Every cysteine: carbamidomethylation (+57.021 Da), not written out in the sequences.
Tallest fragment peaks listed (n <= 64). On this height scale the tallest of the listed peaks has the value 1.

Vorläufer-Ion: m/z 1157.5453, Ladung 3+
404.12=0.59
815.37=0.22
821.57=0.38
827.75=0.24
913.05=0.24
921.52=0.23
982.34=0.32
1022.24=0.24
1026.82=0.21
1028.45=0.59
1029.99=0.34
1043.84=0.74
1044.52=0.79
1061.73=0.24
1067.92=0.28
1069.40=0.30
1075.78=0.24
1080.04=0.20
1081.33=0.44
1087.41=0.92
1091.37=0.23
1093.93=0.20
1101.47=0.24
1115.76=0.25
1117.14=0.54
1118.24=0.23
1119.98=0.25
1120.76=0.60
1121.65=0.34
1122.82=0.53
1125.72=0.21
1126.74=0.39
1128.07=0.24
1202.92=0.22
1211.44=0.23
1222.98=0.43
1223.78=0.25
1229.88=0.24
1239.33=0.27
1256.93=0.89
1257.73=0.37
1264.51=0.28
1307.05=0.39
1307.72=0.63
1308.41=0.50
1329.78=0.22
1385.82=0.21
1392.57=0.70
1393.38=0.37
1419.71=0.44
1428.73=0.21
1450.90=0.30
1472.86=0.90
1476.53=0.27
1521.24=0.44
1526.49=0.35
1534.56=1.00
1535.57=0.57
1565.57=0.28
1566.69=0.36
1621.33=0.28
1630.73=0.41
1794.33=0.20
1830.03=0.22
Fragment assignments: 404.12 is y3 +PCK, 1028.45 is y8, 821.57 is y14 2+, 921.52 is y16 2+ +AE, 1256.93 is y22 2+, 1307.05 is y23 2+ +T, 1392.57 is y25 2+ +GL, 1565.57 is y28 2+ +GEC, 1043.84 is y28 3+, 1119.98 is y30 3+ +VE, 1830.03 is b17, 1534.56 is b28 2+, 815.37 is b15 2+ or b23 3+
Proposed sequence: IVEGECGLTGKEEVQAEVGSRVDLTCSYPCK, good, 90%
Modifications: only the fixed ones; Precursor error: -0.7 ppm; Cleavages seen: 9 of 30; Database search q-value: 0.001; Protein: Polymeric immunoglobulin receptor (PIGR, A0A8V1ACV0); Protein positions: 366-396; Taxon: Gallus gallus; Neutral mass: 3469.614 Da; Order not fixed by the main ion series: V2-E3, G4-C6, G7-L8, G10-Q15, A16-E17, V18-D23, L24-Y28, P29-K31

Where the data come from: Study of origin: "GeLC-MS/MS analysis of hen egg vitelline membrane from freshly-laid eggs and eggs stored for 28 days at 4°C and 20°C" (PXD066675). The analysed material came from Gallus gallus. Conditions of this sample: strain: Lohmann Tradition laying hens; material: egg vitelline membrane; time: 0 days (freshly laid); treatment: none (freshly laid). Digestion was done with trypsin. The instrument was LTQ Orbitrap Velos. MS2 resolution: low (0.5 m/z tolerance).